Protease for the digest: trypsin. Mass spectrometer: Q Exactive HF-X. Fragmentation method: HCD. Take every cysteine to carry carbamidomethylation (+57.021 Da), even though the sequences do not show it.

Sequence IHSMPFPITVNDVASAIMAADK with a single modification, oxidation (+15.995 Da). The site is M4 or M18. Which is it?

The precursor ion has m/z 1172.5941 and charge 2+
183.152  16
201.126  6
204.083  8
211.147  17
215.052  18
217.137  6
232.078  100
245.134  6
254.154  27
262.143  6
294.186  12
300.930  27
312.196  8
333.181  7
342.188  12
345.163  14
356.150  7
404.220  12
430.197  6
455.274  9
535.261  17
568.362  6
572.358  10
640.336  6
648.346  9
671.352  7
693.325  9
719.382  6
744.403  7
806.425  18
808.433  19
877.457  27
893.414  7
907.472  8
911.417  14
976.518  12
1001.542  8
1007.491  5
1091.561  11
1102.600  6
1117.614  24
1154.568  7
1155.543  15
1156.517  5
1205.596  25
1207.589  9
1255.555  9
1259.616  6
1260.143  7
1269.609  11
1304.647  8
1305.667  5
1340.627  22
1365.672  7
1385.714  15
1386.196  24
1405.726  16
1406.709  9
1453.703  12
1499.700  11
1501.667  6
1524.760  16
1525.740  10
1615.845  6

The answer is M4, corresponding to IHSM(ox)PFPITVNDVASAIMAADK. Looking at y16++ at 808.433, y9 at 877.457 and y12 at 1205.596, the match is with M4, not with M18.

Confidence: very likely
Peak identities: 262.143 (y2), 294.186 (internal-PIT-H2O), 312.196 (internal-PIT), 333.181 (y3), 342.188 (internal-PFP), 404.220 (y4), 430.197 (internal-TVND), 455.274 (internal-PFPI), 535.261 (y5), 640.336 (internal-PITVND), 648.346 (y6), 719.382 (y7), 806.425 (y8), 808.433 (y16++), 877.457 (y9), 976.518 (y10), 1091.561 (y11), 1205.596 (y12), 1304.647 (y13), 1405.726 (y14), 1615.845 (y16)